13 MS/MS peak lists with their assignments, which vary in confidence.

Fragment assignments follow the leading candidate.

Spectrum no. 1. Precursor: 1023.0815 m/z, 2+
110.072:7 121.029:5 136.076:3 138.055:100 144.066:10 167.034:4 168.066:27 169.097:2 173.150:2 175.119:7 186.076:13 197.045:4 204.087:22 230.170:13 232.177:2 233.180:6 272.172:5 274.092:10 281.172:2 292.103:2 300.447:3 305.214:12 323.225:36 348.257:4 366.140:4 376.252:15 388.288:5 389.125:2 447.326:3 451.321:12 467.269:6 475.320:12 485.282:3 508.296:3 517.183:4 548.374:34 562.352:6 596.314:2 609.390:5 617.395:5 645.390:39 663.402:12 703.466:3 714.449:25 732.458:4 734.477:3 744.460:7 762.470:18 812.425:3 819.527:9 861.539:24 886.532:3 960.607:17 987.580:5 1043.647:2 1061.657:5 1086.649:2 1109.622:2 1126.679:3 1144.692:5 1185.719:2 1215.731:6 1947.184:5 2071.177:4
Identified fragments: 451.32 y1 +K[+304.2071], 548.37 y2 +P, 812.43 y4 +PS[+79.9663], 376.25 b1 +[+304.2071]-A, 475.32 b2 +V, 562.35 b3 +S, 663.40 b4 +T, 762.47 b5 +V, 861.54 b6 +V, 960.61 b7 +V, 1061.66 b8 +T, 617.40 y3-H3PO4, 714.45 y4-H3PO4, 886.53 y6-H3PO4, 987.58 y7-H3PO4, 1086.65 y8-H3PO4, 1185.72 y9-H3PO4, 645.39 b4-H2O, 744.46 b5-H2O, 1043.65 b8-H2O, 1144.69 b9-H2O, 1215.73 b10-H2O, 348.26 a1, 447.33 a2, 734.48 a5, 169.10 int AP, 305.21 intact tag
Match: [+304.2071]-AVSTVVVTTAPS[+79.9663]PK[+304.2071]
Match confidence: strong
Elemental formula: C76[13C]14H156N17[15N]4O29P
Explained intensity: 45%

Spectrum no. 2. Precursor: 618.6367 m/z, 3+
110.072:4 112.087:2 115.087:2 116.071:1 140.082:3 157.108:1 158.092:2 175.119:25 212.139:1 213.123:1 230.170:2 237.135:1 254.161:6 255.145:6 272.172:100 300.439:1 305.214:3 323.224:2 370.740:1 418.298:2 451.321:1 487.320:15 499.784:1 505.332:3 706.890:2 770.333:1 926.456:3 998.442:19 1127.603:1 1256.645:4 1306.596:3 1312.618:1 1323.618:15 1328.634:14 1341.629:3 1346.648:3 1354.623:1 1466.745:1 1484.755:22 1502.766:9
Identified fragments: 175.12 y1 +R, 272.17 y2 +P, 418.30 b1 +[+304.2071]-L, 1354.62 b8, 157.11 y1-H2O, 158.09 y1-NH3, 254.16 y2-H2O, 255.15 y2-NH3, 998.44 y8-H2O, 487.32 b2-H3PO4, 370.74 b4-H3PO4++, 499.78 b6-H3PO4++, 1127.60 b7-H3PO4, 1256.65 b8-H3PO4, 1484.76 b10-H3PO4, 770.33 int PREEEE, 112.09 R-NH3 immonium, 305.21 intact tag
Match: [+304.2071]-LS[+79.9663]PREEEELDPR
Match confidence: very strong
Elemental formula: C69[13C]7H126N19[15N]2O30P
Explained intensity: 74%

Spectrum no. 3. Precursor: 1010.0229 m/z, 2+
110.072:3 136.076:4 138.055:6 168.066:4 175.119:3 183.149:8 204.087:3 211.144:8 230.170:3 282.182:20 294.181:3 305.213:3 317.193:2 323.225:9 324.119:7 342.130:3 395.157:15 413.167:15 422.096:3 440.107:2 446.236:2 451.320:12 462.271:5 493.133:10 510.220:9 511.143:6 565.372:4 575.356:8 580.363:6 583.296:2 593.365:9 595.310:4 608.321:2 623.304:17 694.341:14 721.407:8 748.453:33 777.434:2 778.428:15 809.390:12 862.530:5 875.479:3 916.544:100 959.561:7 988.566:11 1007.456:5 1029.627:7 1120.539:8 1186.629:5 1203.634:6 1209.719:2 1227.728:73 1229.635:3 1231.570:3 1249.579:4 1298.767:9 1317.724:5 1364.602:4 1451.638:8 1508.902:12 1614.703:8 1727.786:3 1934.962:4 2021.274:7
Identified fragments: 451.32 y1 +K[+304.2071], 580.36 y2 +E, 748.45 y4 +PA, 916.54 y6 +PA, 1029.63 y7 +I, 1227.73 y9 +PT, 1298.77 y10 +A, 1508.90 y12 +PL, 440.11 b3 +[+42.0106]-S[+79.9663]ET, 511.14 b4 +A, 1209.72 y9-H2O, 342.13 b3-H3PO4, 422.10 b3-H2O, 413.17 b4-H3PO4, 493.13 b4-H2O, 510.22 b5-H3PO4, 623.30 b6-H3PO4, 694.34 b7-H3PO4, 183.15 int PL-CO, 211.14 int PL, 282.18 int APL, 593.37 int PLAPTI, 305.21 intact tag
Match: [+42.0106]-S[+79.9663]ETAPLAPTIPAPAEK[+304.2071]
Match confidence: strong
Close rivals: [+42.0106]-SET[+79.9663]APLAPTIPAPAEK[+304.2071] [very weak]
Elemental formula: C81[13C]7H145N18[15N]2O31P
Explained intensity: 63%

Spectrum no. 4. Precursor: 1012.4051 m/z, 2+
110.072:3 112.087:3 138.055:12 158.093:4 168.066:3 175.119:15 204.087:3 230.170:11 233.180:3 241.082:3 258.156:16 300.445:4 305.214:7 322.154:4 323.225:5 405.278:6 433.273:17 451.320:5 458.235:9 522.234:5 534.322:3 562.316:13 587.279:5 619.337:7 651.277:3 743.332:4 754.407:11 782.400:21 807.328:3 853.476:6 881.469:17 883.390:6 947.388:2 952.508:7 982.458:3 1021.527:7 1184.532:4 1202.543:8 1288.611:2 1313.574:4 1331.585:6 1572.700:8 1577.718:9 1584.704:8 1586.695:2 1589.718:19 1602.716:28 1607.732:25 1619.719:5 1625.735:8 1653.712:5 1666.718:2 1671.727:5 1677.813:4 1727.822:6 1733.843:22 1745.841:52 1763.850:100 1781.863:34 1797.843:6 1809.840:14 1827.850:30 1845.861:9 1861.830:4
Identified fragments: 175.12 y1 +R, 322.15 y2 +M[+15.9949], 522.23 y4 +AE, 651.28 y5 +E, 433.27 b1 +[+304.2071]-Q, 562.32 b2 +E, 619.34 b3 +G, 782.40 b4 +Y, 881.47 b5 +V, 952.51 b6 +A, 158.09 y1-NH3, 258.16 y2-CH4SO, 458.24 y4-CH4SO, 587.28 y5-CH4SO, 807.33 y7-H3PO4, 1021.53 b7-H3PO4, 405.28 a1, 534.32 a2, 754.41 a4, 853.48 a5, 112.09 R-NH3 immonium, 305.21 intact tag
Match: [+304.2071]-QEGYVAS[+79.9663]SS[+79.9663]EAEM[+15.9949]R
Match confidence: weak
Close rivals: [+304.2071]-QEGYVAS[+79.9663]S[+79.9663]SEAEM[+15.9949]R [weak]

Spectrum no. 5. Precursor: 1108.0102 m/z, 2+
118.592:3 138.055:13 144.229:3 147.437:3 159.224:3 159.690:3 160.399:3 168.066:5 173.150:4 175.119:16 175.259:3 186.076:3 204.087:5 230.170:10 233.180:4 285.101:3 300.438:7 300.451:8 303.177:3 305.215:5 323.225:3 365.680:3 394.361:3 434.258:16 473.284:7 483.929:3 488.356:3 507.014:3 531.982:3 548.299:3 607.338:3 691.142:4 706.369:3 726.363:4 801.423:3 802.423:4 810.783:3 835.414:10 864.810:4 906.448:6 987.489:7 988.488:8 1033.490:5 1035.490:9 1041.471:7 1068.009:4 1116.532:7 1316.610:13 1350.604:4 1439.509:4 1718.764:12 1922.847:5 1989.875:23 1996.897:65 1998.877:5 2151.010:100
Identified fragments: 175.12 y1 +R, 303.18 y3 +GA, 434.26 b1 +[+304.2071]-E, 548.30 b3 +GG, 706.37 b5 +SA, 835.41 b6 +E, 906.45 b7 +A, 1035.49 b8 +E, 1350.60 b11 +EGE, 801.42 y9-CH4SO, 987.49 y11-CH4SO, 1116.53 y12-CH4SO, 1316.61 y14-CH4SO, 305.22 intact tag, 988.49 y11-CH4SO iso1
Match: [+304.2071]-EGGSAEAEEGEGTGSM[+15.9949]LGAR
Match confidence: strong
Elemental formula: C81[13C]7H144N24[15N]2O38S
Explained intensity: 24%

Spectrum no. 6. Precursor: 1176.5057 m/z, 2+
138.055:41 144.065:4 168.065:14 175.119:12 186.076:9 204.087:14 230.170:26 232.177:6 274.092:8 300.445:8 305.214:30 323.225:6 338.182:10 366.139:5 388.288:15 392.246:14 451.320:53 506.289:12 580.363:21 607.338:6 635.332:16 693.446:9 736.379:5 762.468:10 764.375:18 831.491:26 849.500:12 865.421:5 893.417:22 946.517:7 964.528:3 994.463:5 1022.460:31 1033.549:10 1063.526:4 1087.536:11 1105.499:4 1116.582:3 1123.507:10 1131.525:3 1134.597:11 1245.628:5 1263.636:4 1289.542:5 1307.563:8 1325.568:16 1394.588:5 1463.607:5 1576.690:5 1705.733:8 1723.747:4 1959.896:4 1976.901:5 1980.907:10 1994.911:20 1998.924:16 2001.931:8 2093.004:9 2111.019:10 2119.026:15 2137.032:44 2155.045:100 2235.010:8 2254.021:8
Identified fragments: 451.32 y1 +K[+304.2071], 580.36 y2 +E, 693.45 y3 +L, 392.25 b1 +[+304.2071]-S, 506.29 b2 +N, 635.33 b3 +E, 764.38 b4 +E, 893.42 b5 +E, 1022.46 b6 +E, 1123.51 b7 +T, 762.47 y4-H3PO4, 849.50 y5-H3PO4, 964.53 y6-H3PO4, 1131.53 y7-H3PO4, 1105.50 b7-H2O, 1307.56 b9-H3PO4, 1394.59 b10-H3PO4, 607.34 a3, 736.38 a4, 865.42 a5, 994.46 a6, 305.21 intact tag
Match: [+304.2071]-SNEEEETS[+79.9663]DSS[+79.9663]LEK[+304.2071]
Match confidence: strong
Elemental formula: C77[13C]14H150N18[15N]4O45P2
Explained intensity: 35%

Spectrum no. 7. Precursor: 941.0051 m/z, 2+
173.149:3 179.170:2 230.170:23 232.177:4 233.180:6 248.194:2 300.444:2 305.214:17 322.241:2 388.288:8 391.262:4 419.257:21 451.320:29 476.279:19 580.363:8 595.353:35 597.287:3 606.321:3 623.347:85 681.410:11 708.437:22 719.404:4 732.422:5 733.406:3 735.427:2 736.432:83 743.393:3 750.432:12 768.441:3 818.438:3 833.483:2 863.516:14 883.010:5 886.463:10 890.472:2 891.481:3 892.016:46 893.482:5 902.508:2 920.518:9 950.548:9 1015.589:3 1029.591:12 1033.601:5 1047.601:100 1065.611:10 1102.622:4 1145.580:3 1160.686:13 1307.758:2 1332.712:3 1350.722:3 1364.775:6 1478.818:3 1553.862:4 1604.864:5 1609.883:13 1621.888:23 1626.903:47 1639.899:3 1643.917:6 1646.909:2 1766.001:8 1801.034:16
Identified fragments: 451.32 y1 +K[+304.2071], 580.36 y2 +E, 681.41 y3 +T, 1145.58 y7, 419.26 b1 +[+304.2071]-N, 476.28 b2 +G, 623.35 b3 +F, 736.43 b4 +L, 833.48 b5 +P, 920.52 b6 +S, 1033.60 b7 +L, 750.43 y4-H3PO4, 863.52 y5-H3PO4, 950.55 y6-H3PO4, 1047.60 y7-H3PO4, 1160.69 y8-H3PO4, 1307.76 y9-H3PO4, 1364.78 y10-H3PO4, 606.32 b3-NH3, 719.40 b4-NH3, 902.51 b6-H2O, 1015.59 b7-H2O, 1102.62 b8-H3PO4, 1332.71 b10-H3PO4, 391.26 a1, 595.35 a3, 708.44 a4, 892.02 prec-H3PO4++, 305.21 intact tag
Match: [+304.2071]-NGFLPSLS[+79.9663]TEK[+304.2071]
Match confidence: very strong
Elemental formula: C69[13C]14H136N15[15N]4O27P
Explained intensity: 70%

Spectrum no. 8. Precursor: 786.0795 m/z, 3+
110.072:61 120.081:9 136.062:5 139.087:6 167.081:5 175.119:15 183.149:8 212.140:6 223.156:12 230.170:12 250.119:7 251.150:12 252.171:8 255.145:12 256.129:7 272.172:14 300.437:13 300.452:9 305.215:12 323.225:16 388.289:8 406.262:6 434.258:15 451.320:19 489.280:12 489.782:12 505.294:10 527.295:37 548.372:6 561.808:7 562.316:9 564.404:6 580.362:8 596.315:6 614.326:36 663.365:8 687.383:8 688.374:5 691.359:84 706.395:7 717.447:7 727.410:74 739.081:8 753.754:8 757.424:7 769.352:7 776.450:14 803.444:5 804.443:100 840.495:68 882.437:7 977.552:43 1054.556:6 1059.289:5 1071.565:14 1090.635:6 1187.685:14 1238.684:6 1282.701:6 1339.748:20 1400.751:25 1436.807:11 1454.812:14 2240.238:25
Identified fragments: 175.12 y1 +R, 272.17 y2 +P, 527.30 y5 +PGT, 614.33 y6 +S, 727.41 y7 +L, 840.50 y8 +L, 977.55 y9 +H, 489.28 y9++, 1090.64 y10 +L, 1187.69 y11 +P, 434.26 b1 +[+304.2071]-E, 505.29 b2 +A, 562.32 b3 +G, 691.36 b4 +E, 804.44 b5 +L, 255.15 y2-NH3, 596.32 y6-H2O, 1454.81 y14-H3PO4, 1071.57 b8-H3PO4, 406.26 a1, 663.37 a4, 776.45 a5, 223.16 int LH-CO, 251.15 int LH, 256.13 int PGT, 110.07 H immonium, 305.22 intact tag, 489.78 y9++ iso1
Match: [+304.2071]-EAGELPTS[+79.9663]PLHLLSPGTPR
Match confidence: moderate
Close rivals: [+304.2071]-EAGELPT[+79.9663]SPLHLLSPGTPR [very weak]

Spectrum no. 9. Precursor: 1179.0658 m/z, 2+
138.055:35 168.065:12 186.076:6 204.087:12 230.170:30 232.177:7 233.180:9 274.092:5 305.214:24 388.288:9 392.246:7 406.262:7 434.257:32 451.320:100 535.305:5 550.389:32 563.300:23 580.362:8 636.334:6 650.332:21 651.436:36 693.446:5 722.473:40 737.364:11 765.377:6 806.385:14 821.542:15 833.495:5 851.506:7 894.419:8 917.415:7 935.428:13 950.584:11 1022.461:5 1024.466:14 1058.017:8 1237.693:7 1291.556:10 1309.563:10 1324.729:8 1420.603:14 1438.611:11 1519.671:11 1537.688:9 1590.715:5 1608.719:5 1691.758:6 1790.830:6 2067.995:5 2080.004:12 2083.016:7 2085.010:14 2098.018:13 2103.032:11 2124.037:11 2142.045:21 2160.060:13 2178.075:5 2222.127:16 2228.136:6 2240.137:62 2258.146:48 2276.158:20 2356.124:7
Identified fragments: 451.32 y1 +K[+304.2071], 550.39 y2 +V, 651.44 y3 +T, 722.47 y4 +A, 821.54 y5 +V, 950.58 y6 +E, 1237.69 y9 +GTE, 1324.73 y10 +S, 434.26 b1 +[+304.2071]-E, 563.30 b2 +E, 650.33 b3 +S, 737.36 b4 +S, 806.39 b5-H3PO4, 935.43 b6-H3PO4, 1022.46 b7-H3PO4, 1309.56 b10-H3PO4, 1438.61 b11-H3PO4, 1537.69 b12-H3PO4, 1608.72 b13-H3PO4, 406.26 a1, 535.31 a2, 305.21 intact tag
Match: [+304.2071]-EESSS[+79.9663]ESGTEEVATVK[+304.2071]
Match confidence: strong
Elemental formula: C82[13C]14H160N19[15N]4O42P
Explained intensity: 45%

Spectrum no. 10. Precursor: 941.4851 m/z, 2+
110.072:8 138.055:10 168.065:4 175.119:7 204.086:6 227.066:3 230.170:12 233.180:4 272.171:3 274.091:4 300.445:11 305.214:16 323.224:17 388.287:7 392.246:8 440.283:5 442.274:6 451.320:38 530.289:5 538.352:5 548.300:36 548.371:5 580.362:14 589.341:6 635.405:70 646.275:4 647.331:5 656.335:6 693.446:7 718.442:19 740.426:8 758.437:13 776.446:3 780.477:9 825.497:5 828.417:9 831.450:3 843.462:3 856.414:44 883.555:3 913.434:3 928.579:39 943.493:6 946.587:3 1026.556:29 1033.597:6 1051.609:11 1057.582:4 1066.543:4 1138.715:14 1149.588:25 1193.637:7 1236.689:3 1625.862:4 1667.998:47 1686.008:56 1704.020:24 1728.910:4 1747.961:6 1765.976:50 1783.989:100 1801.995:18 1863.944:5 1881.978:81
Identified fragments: 451.32 y1 +K[+304.2071], 538.35 y2 +S, 635.41 y3 +P, 1026.56 y6 +PLT[+79.9663], 1236.69 y8 +PI, 392.25 b1 +[+304.2071]-S, 646.28 b3 +SS[+79.9663], 856.41 b5 +PI, 1066.54 b7 +PL, 718.44 y4-H3PO4, 928.58 y6-H3PO4, 1138.72 y8-H3PO4, 548.30 b3-H3PO4, 758.44 b5-H3PO4, 1149.59 b8-H3PO4, 828.42 a5, 305.21 intact tag
Match: [+304.2071]-SSS[+79.9663]PIPLT[+79.9663]PSK[+304.2071]
Match confidence: strong
Close rivals: [+304.2071]-SS[+79.9663]SPIPLT[+79.9663]PSK[+304.2071] [very weak]
Elemental formula: C65[13C]14H136N14[15N]4O29P2
Explained intensity: 38%

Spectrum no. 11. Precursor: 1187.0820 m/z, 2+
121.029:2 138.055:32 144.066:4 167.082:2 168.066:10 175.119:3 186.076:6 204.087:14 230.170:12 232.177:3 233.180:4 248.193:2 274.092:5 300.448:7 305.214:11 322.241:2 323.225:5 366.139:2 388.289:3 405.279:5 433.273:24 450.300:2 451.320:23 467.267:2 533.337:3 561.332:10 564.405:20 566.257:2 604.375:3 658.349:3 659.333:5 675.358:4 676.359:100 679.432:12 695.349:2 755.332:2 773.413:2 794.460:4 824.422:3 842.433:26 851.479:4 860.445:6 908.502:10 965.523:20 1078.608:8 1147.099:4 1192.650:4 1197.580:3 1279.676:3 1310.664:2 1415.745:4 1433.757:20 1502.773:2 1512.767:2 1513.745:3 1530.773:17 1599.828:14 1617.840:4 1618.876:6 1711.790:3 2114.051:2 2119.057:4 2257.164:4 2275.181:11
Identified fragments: 451.32 y1 +K[+304.2071], 564.41 y2 +L, 679.43 y3 +D, 794.46 y4 +D, 851.48 y5 +G, 908.50 y6 +G, 965.52 y7 +G, 1078.61 y8 +L, 1192.65 y9 +N, 1279.68 y10 +S, 1433.76 y12 +PG, 433.27 b1 +[+304.2071]-Q, 561.33 b2 +Q, 676.36 b3 +D, 773.41 b4 +P, 1415.75 y12-H2O, 1502.77 y13-H3PO4, 1599.83 y14-H3PO4, 658.35 b3-H2O, 659.33 b3-NH3, 842.43 b5-H3PO4, 1197.58 b9-H3PO4, 1310.66 b10-H3PO4, 1711.79 b15-H3PO4, 405.28 a1, 533.34 a2, 305.21 intact tag
Match: [+304.2071]-QQDPS[+79.9663]PGSNLGGGDDLK[+304.2071]
Match confidence: strong
Close rivals: [+304.2071]-QQDPSPGS[+79.9663]NLGGGDDLK[+304.2071] [very weak]
Elemental formula: C84[13C]14H160N23[15N]4O38P
Explained intensity: 63%

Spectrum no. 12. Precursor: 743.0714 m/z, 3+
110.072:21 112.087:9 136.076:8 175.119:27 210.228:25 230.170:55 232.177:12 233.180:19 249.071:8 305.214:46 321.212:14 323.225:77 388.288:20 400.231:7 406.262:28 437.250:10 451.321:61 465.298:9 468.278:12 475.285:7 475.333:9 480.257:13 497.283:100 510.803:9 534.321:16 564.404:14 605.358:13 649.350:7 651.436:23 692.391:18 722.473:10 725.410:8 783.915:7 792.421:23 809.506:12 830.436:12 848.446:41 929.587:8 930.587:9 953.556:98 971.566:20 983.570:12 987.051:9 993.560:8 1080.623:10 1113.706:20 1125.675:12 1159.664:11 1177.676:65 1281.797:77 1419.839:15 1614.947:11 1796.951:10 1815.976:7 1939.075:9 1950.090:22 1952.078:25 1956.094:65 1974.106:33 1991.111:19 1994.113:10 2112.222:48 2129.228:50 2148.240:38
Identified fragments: 175.12 y1 +R, 400.23 y4 +PAG, 497.28 y5 +P, 929.59 y6 +K[+304.2071], 465.30 y6++, 1113.71 y8 +AL, 1281.80 y10 +PA, 406.26 b1 +[+304.2071]-T, 534.32 b2 +Q, 605.36 b3 +A, 692.39 b4 +S, 480.26 y5-NH3, 848.45 b6-H3PO4, 112.09 R-NH3 immonium, 305.21 intact tag, 930.59 y6 iso1
Match: [+304.2071]-TQASSS[+79.9663]PAALK[+304.2071]PPAGR
Match confidence: moderate
Close rivals: [+304.2071]-TQASS[+79.9663]SPAALK[+304.2071]PPAGR [very weak]

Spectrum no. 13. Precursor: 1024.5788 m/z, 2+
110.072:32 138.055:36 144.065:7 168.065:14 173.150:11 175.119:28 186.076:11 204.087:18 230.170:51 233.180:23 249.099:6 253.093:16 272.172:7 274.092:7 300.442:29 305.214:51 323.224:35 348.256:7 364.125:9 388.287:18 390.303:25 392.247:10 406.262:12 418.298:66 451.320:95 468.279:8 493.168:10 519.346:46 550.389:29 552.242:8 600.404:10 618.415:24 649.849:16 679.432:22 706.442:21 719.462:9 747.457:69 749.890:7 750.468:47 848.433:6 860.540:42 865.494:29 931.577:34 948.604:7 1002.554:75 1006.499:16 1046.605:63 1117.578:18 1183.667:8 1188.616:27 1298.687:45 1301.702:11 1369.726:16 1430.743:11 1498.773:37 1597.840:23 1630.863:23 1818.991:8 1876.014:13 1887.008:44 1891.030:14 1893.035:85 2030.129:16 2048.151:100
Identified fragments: 451.32 y1 +K[+304.2071], 550.39 y2 +V, 679.43 y3 +E, 750.47 y4 +A, 865.49 y5 +D, 1002.55 y6 +H, 1117.58 y7 +D, 1188.62 y8 +A, 1301.70 y9 +L, 1430.74 y10 +E, 1630.86 y12 +TV, 418.30 b1 +[+304.2071]-L, 519.35 b2 +T, 618.42 b3 +V, 747.46 b4 +E, 860.54 b5 +L, 931.58 b6 +A, 1046.61 b7 +D, 1183.67 b8 +H, 1298.69 b9 +D, 649.85 b9++, 1369.73 b10 +A, 1498.77 b11 +E, 749.89 b11++, 1597.84 b12 +V, 600.40 b3-H2O, 390.30 a1, 719.46 a4, 2048.15 prec, 253.09 int DH, 110.07 H immonium, 305.21 intact tag
Match: [+304.2071]-LTVELADHDAEVK[+304.2071]
Match confidence: very strong
Elemental formula: C78[13C]14H152N18[15N]4O29
Explained intensity: 65%

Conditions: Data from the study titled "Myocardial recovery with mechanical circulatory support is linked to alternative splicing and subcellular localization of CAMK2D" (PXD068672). Biological source: Homo sapiens. For digestion, trypsin was used. Which instrument? Q Exactive HF-X. The peak lists were processed by MaxQuant, which moves fragments of known charge to their 1+ m/z.